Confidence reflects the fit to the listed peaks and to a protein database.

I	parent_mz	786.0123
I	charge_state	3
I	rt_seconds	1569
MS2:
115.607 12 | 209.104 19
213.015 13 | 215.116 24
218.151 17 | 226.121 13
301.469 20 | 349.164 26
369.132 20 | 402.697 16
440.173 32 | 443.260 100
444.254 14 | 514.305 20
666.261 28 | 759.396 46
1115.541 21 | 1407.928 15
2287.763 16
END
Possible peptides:
1. AHC(cam)APESQSSGEGGGGQGSTAPQAK | highly likely, 90%
Theoretical neutral mass: 2355.0146 Da
Precursor mass error: +0.2 ppm
Matched intensity: 64%
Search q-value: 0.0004
Measured neutral mass: 2355.015 Da
Order taken from the database: A1-H2, P5-E6, S7-E12, G13-Q17, G18-T20, P22-Q23, A24-K25
Peak annotations: 218.15 [y2], 443.26 [y4], 514.31 [y5], 759.40 [y8], 1115.54 [y13], 209.10 [b2], 369.13 [b3], 440.17 [b4], 666.26 [b6]

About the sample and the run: The sample comes from Sus scrofa domesticus. The proteins were cleaved with trypsin. The spectra come from Q Exactive HF, and fragmentation was by HCD.